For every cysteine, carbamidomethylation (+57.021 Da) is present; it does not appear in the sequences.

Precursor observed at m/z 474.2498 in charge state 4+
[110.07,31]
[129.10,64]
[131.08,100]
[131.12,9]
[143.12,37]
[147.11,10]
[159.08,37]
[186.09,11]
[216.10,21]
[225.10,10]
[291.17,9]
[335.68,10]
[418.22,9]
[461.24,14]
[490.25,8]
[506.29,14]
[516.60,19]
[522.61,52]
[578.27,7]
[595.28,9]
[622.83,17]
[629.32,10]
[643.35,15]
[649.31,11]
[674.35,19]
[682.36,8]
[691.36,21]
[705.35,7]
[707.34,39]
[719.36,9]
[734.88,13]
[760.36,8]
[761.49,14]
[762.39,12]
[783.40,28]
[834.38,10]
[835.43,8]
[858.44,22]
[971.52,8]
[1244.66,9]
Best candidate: SAGLPSHSSVISQHSKGSK, 99%
Chemical formula: C79H132N26O28
Calculated mass: 1892.9704 Da
Mass error: -0.2 ppm
Matched intensity: 68%
Bonds covered: 12 of 18
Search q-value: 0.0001
Source protein: Alpha-ketoglutarate dehydrogenase component 4 (KGD4, P82909)
Protein positions: 42-60
Protein's organism: Homo sapiens
Order not shown by the fragments: S1-A2, S8-V10, S12-Q13, S15-K16, G17-S18
Ions assigned: 110.07 = imm H, 129.10 = y1-H2O, 131.08 = a2, 147.11 = y1, 159.08 = b2, 216.10 = b3, 225.10 = int SH, 291.17 = y3, 461.24 = y13(3+), 490.25 = y14(3+), 506.29 = y5, 522.61 = y15(3+), 595.28 = int PSHSSV, 622.83 = y12(2+), 643.35 = y6, 682.36 = y13-H2O(2+), 691.36 = y13(2+), 734.88 = y14(2+), 783.40 = y15(2+), 858.44 = y8, 971.52 = y9, 1244.66 = y12

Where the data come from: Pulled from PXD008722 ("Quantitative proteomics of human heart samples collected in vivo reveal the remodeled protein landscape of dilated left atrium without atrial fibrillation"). Material from Homo sapiens was analysed. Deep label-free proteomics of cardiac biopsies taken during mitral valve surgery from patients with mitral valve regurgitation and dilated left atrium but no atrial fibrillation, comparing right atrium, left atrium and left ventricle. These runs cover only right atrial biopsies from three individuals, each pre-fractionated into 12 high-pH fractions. Peptides were produced with trypsin as the protease. Recorded with HCD fragmentation (instrument: Q Exactive).